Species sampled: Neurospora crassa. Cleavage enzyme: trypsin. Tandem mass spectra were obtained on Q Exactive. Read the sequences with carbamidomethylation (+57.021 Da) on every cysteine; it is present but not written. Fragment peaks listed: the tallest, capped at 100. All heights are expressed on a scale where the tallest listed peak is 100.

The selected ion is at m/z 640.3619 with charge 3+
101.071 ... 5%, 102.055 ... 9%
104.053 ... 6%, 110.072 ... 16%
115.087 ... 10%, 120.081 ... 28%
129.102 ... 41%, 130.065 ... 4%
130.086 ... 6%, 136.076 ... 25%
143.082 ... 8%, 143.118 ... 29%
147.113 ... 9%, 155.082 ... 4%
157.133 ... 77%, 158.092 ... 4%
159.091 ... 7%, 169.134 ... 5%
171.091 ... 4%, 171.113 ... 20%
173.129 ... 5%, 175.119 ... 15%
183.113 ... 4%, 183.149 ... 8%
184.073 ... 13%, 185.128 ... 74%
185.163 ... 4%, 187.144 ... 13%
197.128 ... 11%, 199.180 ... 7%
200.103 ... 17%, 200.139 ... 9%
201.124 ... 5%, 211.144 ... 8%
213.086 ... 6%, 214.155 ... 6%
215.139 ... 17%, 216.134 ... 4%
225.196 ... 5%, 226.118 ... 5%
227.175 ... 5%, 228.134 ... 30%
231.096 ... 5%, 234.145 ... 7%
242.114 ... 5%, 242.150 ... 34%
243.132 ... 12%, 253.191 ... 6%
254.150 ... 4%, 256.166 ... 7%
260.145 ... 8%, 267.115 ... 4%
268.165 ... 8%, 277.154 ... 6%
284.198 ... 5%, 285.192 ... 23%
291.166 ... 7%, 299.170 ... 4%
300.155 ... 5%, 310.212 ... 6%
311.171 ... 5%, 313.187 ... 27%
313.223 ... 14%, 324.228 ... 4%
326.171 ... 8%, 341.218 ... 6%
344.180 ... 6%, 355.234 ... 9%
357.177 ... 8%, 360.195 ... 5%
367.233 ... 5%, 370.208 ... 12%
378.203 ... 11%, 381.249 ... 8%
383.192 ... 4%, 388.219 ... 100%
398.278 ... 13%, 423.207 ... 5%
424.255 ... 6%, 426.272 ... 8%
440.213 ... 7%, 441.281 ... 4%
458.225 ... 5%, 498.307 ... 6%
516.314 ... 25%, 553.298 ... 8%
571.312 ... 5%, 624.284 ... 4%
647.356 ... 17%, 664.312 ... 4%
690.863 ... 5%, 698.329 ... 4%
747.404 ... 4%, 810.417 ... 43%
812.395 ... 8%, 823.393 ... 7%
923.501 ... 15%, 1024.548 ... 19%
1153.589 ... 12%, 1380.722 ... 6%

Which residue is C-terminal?
It is lysine (K).

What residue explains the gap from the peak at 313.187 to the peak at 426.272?
The two peaks differ by 113.085; this matches leucine or isoleucine (L/I), residue mass 113.084.

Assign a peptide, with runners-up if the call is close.
LAAGILGGLETIYMKPGSK
Assignment confidence: 99%
Lower-ranked matches: nothing close

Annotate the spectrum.
102.06 → immonium E
104.05 → immonium M
115.09 → internal AA-CO
129.10 → y1-H2O
130.09 → y1-NH3
136.08 → immonium Y
143.08 → internal AA
143.12 → internal GI-CO
147.11 → y1
155.08 → internal PG
157.13 → a2
171.11 → internal GI
185.13 → b2
187.14 → internal TI-CO
197.13 → internal TI-H2O
199.18 → internal IL-CO
200.10 → internal AAG
213.09 → internal ET-H2O
215.14 → internal TI
216.13 → y2-H2O
227.18 → internal IL
228.13 → internal LGG
231.10 → internal ET
234.15 → y2
242.11 → internal PGS
242.15 → internal AGI
243.13 → internal LE
256.17 → b3
260.15 → internal MK
277.15 → internal IY
284.20 → internal GIL
285.19 → a4
291.17 → y3
300.16 → internal GLE
313.19 → b4
326.17 → internal LET-H2O
341.22 → internal GILG
344.18 → internal LET
355.23 → internal AGIL
357.18 → internal GGLE
370.21 → y4-H2O
378.20 → internal TIY
388.22 → y4
398.28 → a5
423.21 → internal YMK
426.27 → b5
498.31 → y5-H2O
516.31 → y5
647.36 → y6
690.86 → y13²⁺
747.40 → y14²⁺
810.42 → y7
923.50 → y8
1024.55 → y9
1153.59 → y10
1380.72 → y13

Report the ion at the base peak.
m/z 388.219 corresponds to y4, i.e. the last 4 residues (PGSK), charge 1+.

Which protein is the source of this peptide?
rRNA 2'-O-methyltransferase fibrillarin (nop-1, Q9HE26), residues 146 to 164.

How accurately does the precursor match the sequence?
Against the calculated m/z of 640.3605, the error is +2.1 ppm.